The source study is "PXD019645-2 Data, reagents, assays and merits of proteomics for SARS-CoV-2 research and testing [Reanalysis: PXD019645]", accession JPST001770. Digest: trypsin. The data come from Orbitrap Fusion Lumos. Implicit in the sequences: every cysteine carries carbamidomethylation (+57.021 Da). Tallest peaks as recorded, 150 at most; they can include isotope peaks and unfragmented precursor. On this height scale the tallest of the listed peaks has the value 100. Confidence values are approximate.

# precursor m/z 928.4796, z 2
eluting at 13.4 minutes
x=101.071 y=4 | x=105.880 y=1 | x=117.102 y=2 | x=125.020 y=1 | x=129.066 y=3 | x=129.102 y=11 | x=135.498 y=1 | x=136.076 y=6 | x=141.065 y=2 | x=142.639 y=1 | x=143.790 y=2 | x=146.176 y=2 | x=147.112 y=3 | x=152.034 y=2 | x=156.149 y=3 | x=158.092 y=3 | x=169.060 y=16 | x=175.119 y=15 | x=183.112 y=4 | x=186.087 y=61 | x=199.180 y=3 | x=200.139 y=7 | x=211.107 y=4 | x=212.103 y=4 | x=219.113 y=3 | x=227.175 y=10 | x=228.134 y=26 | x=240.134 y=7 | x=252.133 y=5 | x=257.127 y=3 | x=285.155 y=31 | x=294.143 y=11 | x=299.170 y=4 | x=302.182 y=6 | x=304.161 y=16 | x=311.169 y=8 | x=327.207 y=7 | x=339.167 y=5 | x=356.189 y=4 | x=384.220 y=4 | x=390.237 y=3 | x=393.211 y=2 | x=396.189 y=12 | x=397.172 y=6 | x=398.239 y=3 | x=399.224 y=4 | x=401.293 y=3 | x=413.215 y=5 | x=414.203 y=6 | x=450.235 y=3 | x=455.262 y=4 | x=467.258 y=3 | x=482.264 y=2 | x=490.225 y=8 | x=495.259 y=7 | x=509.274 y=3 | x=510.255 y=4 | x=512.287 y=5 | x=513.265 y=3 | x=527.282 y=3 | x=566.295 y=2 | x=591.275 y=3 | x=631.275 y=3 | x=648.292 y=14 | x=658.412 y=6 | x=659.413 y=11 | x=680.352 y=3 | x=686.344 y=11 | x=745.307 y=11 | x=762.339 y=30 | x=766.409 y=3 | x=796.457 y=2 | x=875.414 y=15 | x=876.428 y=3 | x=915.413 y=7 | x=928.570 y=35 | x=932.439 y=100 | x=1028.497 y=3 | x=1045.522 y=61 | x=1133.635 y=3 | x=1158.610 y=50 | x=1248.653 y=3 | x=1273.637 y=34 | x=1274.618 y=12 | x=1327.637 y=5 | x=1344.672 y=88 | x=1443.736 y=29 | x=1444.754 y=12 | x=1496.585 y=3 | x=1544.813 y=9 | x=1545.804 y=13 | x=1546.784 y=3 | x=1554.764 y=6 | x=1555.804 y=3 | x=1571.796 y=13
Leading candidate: GQVQVADLLGINGTGEER (confidence 99%)
Chemical formula: C77H130N24O29
Mass error: +0.6 ppm
Explained intensity: 72%
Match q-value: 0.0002
Order taken from the database: G1-Q2, G15-E16
Annotated peaks:
- 101.071: imm Q
- 158.092: a2+
- 169.060: b2-NH3+
- 175.119: y1+
- 186.087: b2+
- 199.180: LL-CO internal
- 200.139: QV-CO internal
- 227.175: LL internal
- 228.134: QV internal
- 285.155: b3+
- 299.170: QVA internal
- 304.161: y2+
- 356.189: QVQ internal
- 396.189: b4-NH3+
- 398.239: VQVA internal
- 399.224: VADL internal
- 413.215: b4+
- 455.262: QVQV internal
- 490.225: y4+
- 495.259: b5-NH3+
- 512.287: b5+
- 566.295: b6-NH3+
- 591.275: y5+
- 631.275: y6-NH3+
- 648.292: y6+
- 745.307: y7-NH3+
- 762.339: y7+
- 875.414: y8+
- 915.413: y9-NH3+
- 932.439: y9+
- 1028.497: y10-NH3+
- 1045.522: y10+
- 1158.610: y11+
- 1248.653: b13-NH3+
- 1273.637: y12+
- 1327.637: y13-NH3+
- 1344.672: y13+
- 1443.736: y14+
- 1554.764: y15-NH3+
- 1571.796: y15+